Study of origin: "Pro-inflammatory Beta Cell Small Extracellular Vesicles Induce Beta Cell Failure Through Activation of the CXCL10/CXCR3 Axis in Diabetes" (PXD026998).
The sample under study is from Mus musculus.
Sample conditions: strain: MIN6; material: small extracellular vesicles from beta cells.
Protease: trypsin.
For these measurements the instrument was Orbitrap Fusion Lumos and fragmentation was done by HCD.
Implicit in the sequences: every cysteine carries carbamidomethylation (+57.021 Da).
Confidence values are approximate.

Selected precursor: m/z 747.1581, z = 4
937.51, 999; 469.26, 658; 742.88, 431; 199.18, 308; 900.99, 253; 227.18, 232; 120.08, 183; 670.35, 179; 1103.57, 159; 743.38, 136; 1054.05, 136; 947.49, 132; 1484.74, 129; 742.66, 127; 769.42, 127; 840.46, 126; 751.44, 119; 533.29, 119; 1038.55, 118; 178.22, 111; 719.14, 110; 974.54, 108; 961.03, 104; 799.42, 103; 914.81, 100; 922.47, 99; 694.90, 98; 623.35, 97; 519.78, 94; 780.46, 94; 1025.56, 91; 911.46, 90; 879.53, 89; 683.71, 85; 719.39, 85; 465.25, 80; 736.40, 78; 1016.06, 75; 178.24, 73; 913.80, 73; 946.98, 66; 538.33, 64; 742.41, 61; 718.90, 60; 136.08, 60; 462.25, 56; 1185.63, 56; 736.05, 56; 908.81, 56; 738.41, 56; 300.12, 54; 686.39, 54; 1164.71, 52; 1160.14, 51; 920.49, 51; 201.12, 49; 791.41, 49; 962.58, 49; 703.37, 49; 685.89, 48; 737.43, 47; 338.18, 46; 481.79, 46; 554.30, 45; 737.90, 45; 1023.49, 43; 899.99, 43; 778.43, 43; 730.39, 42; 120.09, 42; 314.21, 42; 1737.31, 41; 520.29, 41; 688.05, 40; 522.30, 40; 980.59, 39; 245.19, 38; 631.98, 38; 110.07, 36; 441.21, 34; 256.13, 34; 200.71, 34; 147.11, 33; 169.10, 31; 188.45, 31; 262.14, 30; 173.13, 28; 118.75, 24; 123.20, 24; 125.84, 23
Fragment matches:
y1	147.11
y2	262.14
y4	462.25
y5	533.29
y6	670.35
y7	769.42
y8	840.46
y9	937.51
y9^2	469.26
y10	1038.55
y10^2	519.78
y11	1185.63
y14	1484.74
y14^2	742.88
y15^2	799.42
y17^2	911.46
y18^2	946.98
y20^2	1054.05
y21^2	1103.57
y21^3	736.05
y22^2	1160.14
y26^3	920.49
b2	227.18
b3	314.21
b5	554.30
b7	780.46
b8	879.53
b9	980.59
b11	1164.71
b13^2	694.90
b14^2	751.44
b17^2	900.99
b18^2	974.54
b19^3	683.71
b26^3	908.81
b9-H2O	962.58
b9-H2O^2	481.79
b10-H2O^2	538.33
b13-H2O^2	685.89
b19-H2O^2	1016.06
a2	199.18
parent-H2O^4	742.66
PA internal	169.10
LS-CO internal	173.13
LS internal	201.12
PSD internal	300.12
SHL internal	338.18
LSH(ox)S internal	441.21
H immonium	110.07
F immonium	120.08
b13-H2O^2 13C	686.39
Sequence: LLSH(ox)SLLVTLASHLPSDFTPAVHASLDK (70%)
Neutral mass: 2984.603 Da